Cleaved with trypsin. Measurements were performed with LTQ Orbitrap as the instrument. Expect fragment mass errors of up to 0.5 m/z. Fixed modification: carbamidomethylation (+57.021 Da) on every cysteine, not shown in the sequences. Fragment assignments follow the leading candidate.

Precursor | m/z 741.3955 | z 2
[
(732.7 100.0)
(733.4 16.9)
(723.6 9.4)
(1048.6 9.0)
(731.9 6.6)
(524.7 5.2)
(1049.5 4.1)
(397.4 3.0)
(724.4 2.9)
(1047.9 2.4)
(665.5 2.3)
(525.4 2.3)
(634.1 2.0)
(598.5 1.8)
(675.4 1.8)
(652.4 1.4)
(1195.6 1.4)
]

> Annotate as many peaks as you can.
397.4 [y3] | 524.7 [y9^2+] | 634.1 [y11^2+] | 665.5 [b12^2+] | 675.4 [y6] | 732.7 [precursor-H2O^2+] | 1048.6 [y9] | 1049.5 [y9 isotope] | 1195.6 [y10]

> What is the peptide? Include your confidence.
QSAFPFESGK(+6.02)PFK(+6.02)
Posterior probability: 99%